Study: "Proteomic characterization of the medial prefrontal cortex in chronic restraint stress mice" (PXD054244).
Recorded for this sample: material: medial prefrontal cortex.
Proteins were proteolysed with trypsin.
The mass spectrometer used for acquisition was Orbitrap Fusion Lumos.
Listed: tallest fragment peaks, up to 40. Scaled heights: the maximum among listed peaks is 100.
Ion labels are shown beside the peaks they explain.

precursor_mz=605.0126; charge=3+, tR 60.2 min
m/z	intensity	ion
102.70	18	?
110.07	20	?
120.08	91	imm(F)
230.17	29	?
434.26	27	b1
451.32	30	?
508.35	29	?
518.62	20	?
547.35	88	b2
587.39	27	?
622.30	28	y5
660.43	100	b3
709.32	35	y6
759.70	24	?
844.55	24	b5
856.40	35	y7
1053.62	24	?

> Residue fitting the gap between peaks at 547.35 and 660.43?
Observed difference: 113.08. Matching residue: leucine or isoleucine (L/I). Residue mass: 113.08.

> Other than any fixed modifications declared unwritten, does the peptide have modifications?
Yes; a TMTpro tag on the N-terminus.

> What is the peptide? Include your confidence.
(tmtpro)-ELILALFSGENFR (secure)

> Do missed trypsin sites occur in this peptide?
Missed sites: 0.